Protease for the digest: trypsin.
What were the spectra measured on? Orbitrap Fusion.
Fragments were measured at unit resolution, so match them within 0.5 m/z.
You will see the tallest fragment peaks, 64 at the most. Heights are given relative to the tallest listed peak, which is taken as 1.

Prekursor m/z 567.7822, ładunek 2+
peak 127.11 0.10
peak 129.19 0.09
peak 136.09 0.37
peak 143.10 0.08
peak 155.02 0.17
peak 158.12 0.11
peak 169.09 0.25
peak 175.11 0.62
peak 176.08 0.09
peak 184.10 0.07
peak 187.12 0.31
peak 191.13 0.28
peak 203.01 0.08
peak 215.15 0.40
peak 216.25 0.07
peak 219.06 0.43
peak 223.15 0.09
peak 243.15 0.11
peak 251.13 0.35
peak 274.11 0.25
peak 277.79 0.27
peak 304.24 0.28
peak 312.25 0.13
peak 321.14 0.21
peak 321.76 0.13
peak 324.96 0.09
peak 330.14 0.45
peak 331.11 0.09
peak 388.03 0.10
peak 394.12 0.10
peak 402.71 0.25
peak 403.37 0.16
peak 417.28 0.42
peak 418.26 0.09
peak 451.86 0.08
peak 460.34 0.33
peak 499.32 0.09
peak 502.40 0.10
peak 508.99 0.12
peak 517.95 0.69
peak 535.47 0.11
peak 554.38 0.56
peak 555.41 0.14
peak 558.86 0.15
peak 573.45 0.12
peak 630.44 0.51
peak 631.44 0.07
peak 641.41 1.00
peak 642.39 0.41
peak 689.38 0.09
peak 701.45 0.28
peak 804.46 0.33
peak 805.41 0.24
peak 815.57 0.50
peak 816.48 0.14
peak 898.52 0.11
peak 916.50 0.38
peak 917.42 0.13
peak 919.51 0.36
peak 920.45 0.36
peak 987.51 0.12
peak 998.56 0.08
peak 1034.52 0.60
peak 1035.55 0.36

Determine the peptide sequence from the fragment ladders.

The precursor ion at m/z 567.7822 carries charge 2+, so its neutral mass is 1133.550 Da.

Beginning at water plus a proton (19.018), read the y ions from the C-terminus:
y1 175.11: +156.09 = R
y2 274.11: +99.00 = V
y3 403.37: +129.26 = E
y4 502.40: +99.03 = V
y5 573.45: +71.05 = A
y6 630.44: +56.99 = G
y7 701.45: +71.01 = A
y8 815.57: +114.12 = N
y9 916.50: +100.93 = T
y10 987.51: +71.01 = A
Between the last y ion and the whole peptide (MH+): 147.05 = possibly F, or M(+15.99)

Sequence with mass gaps: [147.05]ATNAGAVEVR.

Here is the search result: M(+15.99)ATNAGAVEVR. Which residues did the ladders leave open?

M(+15.99) weighs 147.035, for the gap of 147.05.
Whole peptide: calculated 1133.550 Da, measured 1133.550.

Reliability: secure
Matched peaks:
y1	175.11
y6	630.44
y8	815.57
b2	219.06
y9	916.50
y7	701.45
a2	191.13
y2	274.11
y3	403.37
p-H2O^2+	558.86
y8 isotope	816.48
y9 isotope	917.42
y5	573.45
y10	987.51
y9-H2O	898.52
y1-NH3	158.12
y4	502.40
y6 isotope	631.44